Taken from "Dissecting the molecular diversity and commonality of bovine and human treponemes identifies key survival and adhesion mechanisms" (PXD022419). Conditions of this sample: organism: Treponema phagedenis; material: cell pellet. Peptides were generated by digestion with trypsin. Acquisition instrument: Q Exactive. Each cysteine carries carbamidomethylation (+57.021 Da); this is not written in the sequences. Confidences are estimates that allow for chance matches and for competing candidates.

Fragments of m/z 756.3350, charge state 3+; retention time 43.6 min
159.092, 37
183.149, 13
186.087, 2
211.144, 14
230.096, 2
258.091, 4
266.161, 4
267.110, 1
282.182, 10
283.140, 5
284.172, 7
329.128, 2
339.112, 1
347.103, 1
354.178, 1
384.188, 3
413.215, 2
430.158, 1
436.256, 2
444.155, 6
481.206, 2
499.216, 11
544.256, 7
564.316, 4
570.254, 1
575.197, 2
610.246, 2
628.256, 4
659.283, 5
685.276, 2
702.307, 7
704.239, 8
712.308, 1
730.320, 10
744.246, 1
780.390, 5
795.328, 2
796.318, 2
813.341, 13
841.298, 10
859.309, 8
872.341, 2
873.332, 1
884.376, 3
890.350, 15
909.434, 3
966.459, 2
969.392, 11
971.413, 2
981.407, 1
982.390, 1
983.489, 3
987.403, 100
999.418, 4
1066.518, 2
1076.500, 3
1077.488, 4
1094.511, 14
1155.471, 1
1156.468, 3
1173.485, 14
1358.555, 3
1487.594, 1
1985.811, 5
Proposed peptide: PLAPGQTDEGQWPCADMEHK
Posterior probability: 99%
PTMs: only the fixed ones
Formula: C96H143N27O33S2
Precursor error: +2.1 ppm
Neutral mass: 2265.983 Da
Order not fixed by the main ion series: P1-L2, P4-G5, T7-D8, H19-K20
Peak annotations:
987.403  y8
159.092  immonium W
890.350  y7
1094.511  b11
1173.485  y9
211.144  b2
183.149  a2
969.392  y8-18
499.216  internal PGQTD
282.182  b3
730.320  y6
704.239  internal PCADME
544.256  y4
284.172  y2
444.155  internal PCAD
283.140  internal PGQ
1985.811  y17
659.283  y5
780.390  b8
266.161  y2-18
564.316  b6
258.091  internal PC
628.256  internal PGQTDE
1077.488  b11-17
384.188  internal PGQT
909.434  b9
1358.555  y11
1076.500  b11-18
186.087  internal GQ
1066.518  a11
413.215  y3
575.197  internal PCADM
230.096  internal PC-28
966.459  b10
872.341  y7-18
329.128  internal PCA
436.256  b5
354.178  internal APGQ
430.158  internal DEGQ
347.103  internal CAD
873.332  y7-17
1487.594  y12
1155.471  y9-18
712.308  y6-18
267.110  internal EH